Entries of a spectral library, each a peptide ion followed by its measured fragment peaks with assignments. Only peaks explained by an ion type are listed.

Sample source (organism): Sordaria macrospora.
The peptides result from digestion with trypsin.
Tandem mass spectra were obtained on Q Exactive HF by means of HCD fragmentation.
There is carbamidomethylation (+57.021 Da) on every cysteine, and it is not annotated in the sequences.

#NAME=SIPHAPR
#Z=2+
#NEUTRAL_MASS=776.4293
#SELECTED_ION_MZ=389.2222
m/z | rel_int | ion
577.322 | 0.41 | y5
560.291 | 0.02 | y5-NH3
480.269 | 0.26 | y4
343.209 | 0.42 | y3
326.183 | 0.04 | y3-NH3
306.157 | 0.05 | internal PHA
289.164 | 0.20 | y5 2+
272.172 | 0.11 | y2
255.145 | 0.03 | y2-NH3
240.638 | 0.14 | y4 2+
235.119 | 0.37 | internal PH
209.103 | 0.02 | internal HA
207.125 | 0.08 | internal PH-CO
201.124 | 0.09 | b2
175.119 | 0.07 | y1
173.129 | 1.00 | a2
110.072 | 0.06 | imm. H
86.097 | 0.15 | imm. L/I
70.066 | 0.32 | imm. P
60.045 | 0.02 | a1
//
Estimated probability: 0.99

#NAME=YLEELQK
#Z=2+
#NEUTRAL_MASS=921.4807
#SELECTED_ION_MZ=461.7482
m/z | rel_int | ion
759.424 | 0.05 | y6
646.343 | 0.12 | y5
628.329 | 0.04 | y5-H2O
517.300 | 0.04 | y4
388.255 | 0.08 | y3
372.178 | 0.08 | internal LEE
371.192 | 0.02 | internal ELQ
354.166 | 0.02 | internal LEE-H2O
277.156 | 0.02 | b2
275.173 | 0.08 | y2
259.093 | 0.08 | internal EE
258.144 | 0.11 | y2-NH3
257.161 | 0.06 | y2-H2O
249.160 | 0.41 | a2
243.134 | 0.05 | internal LE
242.151 | 0.07 | internal LQ
241.083 | 0.02 | internal EE-H2O
231.097 | 0.01 | internal EE-CO
215.138 | 0.02 | internal LE-CO
147.113 | 0.05 | y1
136.076 | 1.00 | imm. Y
129.103 | 0.05 | y1-H2O
102.056 | 0.01 | imm. E
101.071 | 0.02 | imm. Q
86.097 | 0.20 | imm. L/I
84.082 | 0.04 | imm. K-NH3
84.046 | 0.01 | imm. E-H2O
//
Estimated probability: 0.99

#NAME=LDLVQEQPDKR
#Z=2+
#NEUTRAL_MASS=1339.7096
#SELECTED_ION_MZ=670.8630
m/z | rel_int | ion
999.519 | 0.35 | y8
900.454 | 0.97 | y7
883.426 | 0.24 | y7-NH3
882.439 | 0.07 | y7-H2O
772.396 | 0.38 | y6
754.380 | 0.04 | y6-H2O
643.352 | 0.24 | y5
515.296 | 0.37 | y4
498.266 | 0.04 | y4-NH3
342.203 | 0.72 | b3
341.221 | 0.04 | internal LVQ
328.187 | 0.06 | internal DLV
314.205 | 0.05 | a3
303.215 | 1.00 | y2
258.109 | 0.05 | internal QE
229.119 | 0.51 | b2
228.135 | 0.08 | internal VQ
201.123 | 0.16 | a2
175.119 | 0.27 | y1
112.087 | 0.03 | imm. R-NH3
101.072 | 0.05 | imm. Q
//
Estimated probability: 0.99

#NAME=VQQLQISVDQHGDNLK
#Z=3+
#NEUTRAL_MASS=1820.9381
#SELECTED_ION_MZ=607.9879
m/z | rel_int | ion
1225.602 | 0.42 | y11
1112.530 | 0.78 | y10
1025.498 | 0.11 | y9
926.424 | 0.53 | y8
683.348 | 0.37 | y6
546.289 | 0.54 | y5
374.241 | 0.10 | y3
370.209 | 0.32 | internal QQL
356.192 | 0.19 | b3
228.135 | 1.00 | b2
211.108 | 0.54 | b2-NH3
200.140 | 0.18 | a2
147.113 | 0.59 | y1
130.087 | 0.78 | y1-NH3
129.102 | 0.53 | y1-H2O
//
Estimated probability: 0.99